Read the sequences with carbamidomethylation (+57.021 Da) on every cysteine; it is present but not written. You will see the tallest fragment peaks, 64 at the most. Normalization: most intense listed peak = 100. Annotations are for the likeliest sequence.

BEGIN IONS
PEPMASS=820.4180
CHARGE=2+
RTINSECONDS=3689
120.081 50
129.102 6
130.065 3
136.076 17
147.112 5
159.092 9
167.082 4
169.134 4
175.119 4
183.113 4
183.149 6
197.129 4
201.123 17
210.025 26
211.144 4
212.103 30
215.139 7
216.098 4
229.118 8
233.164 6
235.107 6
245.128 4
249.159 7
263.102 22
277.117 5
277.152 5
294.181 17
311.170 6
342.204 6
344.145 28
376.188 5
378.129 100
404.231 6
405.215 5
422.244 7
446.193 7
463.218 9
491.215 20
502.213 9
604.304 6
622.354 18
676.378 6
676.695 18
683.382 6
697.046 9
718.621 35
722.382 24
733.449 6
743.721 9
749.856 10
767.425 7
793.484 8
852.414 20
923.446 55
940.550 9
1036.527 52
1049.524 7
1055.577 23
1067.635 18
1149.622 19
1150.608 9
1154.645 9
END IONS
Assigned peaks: 120.081 -> imm(F), 129.102 -> y1-H2O, 147.112 -> y1, 183.113 -> SL-H2O internal, 201.123 -> SL internal, 229.118 -> DL internal, 235.107 -> a2, 263.102 -> b2, 277.152 -> y2-NH3, 294.181 -> y2, 342.204 -> DLL internal, 344.145 -> DDL internal, 378.129 -> b3, 404.231 -> y3-H2O, 405.215 -> y3-NH3, 422.244 -> y3, 463.218 -> a4, 491.215 -> b4, 604.304 -> b5, 622.354 -> y5, 852.414 -> y7, 923.446 -> y8, 1036.527 -> y9, 1149.622 -> y10
Assignment: FDDLLLADDSLQFK - 99%
PTMs: none
Elemental formula: C75H114N16O25
Cleavages seen: 10 of 13
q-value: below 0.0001

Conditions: The digest was prepared with trypsin. Run on Q Exactive HF, fragmented with HCD.